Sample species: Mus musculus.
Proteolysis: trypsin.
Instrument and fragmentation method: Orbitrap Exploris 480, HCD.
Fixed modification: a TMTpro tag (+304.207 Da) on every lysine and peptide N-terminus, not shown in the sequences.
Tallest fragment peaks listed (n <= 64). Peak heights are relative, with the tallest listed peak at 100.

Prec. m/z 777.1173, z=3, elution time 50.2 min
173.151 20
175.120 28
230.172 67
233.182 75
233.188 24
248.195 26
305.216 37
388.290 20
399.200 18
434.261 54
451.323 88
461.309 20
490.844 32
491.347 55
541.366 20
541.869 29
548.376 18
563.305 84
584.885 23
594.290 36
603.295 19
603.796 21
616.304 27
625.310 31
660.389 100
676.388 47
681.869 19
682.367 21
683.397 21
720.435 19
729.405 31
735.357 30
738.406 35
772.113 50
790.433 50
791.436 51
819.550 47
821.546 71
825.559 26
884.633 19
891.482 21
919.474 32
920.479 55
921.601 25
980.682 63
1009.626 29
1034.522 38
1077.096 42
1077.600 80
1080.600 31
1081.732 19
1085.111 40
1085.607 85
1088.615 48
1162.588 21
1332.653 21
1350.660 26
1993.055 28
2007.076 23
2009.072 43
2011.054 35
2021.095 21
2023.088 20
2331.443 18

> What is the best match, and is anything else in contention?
{"EELNENQSTPKK": "99%"}

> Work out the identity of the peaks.
whole tag = 305.216, b1 = 434.261, y1 = 451.323, y3++ = 490.844, y4++ = 541.366, b2 = 563.305, y5++ = 584.885, b3 = 676.388, b4 = 790.433, b4 M+1 = 791.436, a5 = 891.482, b5 = 919.474, y3 = 980.682, y4 = 1081.732